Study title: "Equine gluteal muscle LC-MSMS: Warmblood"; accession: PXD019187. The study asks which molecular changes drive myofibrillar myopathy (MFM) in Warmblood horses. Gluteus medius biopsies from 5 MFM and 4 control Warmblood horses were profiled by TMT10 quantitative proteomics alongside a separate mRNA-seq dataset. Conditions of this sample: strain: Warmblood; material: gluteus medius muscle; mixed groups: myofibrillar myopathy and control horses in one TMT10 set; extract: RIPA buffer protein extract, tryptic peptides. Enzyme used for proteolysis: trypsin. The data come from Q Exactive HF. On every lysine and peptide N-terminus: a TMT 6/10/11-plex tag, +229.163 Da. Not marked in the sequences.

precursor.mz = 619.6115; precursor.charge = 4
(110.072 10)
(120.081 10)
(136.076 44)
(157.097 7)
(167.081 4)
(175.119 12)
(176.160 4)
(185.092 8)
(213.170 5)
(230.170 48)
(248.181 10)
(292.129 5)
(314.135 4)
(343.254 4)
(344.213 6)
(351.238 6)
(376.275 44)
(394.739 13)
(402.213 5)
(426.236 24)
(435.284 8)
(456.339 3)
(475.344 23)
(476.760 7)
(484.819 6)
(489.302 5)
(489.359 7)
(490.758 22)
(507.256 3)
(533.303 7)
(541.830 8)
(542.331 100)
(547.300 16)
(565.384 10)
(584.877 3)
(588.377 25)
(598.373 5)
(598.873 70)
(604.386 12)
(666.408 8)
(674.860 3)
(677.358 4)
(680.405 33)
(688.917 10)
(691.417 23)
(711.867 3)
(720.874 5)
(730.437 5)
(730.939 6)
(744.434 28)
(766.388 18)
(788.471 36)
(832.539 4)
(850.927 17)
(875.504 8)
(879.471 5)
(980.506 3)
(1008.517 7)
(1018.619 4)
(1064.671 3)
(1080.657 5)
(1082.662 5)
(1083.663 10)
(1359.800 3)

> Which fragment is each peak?
376.275 y(1)
475.344 y(2)
604.386 y(3)
691.417 y(4)
788.471 y(5)
394.739 y(5)²⁺
875.504 y(6)
344.213 b(1)
351.238 b(2)²⁺
435.284 b(4)²⁺
484.819 b(5)²⁺
1083.663 b(6)
542.331 b(6)²⁺
598.873 b(7)²⁺
1359.800 b(8)
680.405 b(8)²⁺
744.434 b(9)²⁺
879.471 y(14)-NH3²⁺
157.097 internal SP-CO
167.081 internal SP-H2O
185.092 internal SP
292.129 internal YQ
314.135 internal PSE
426.236 internal QLSP
136.076 immonium Y
230.170 tag ion

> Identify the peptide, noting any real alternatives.
#1 NKPAVDLYQLSPSEVK - very high

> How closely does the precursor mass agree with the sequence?
The theoretical m/z is 619.6161, which gives an error of -7.4 ppm.

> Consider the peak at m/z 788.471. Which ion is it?
The peak at m/z 788.471 is y(5): the last 5 residues (PSEVK), charge 1+.

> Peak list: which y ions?
y1, y2, y3, y4, y5 and y6.

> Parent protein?
Phosphorylase b kinase regulatory subunit (PHKB, F7CHY6), residues 902 to 917; it is shared, with other genes numbering 1.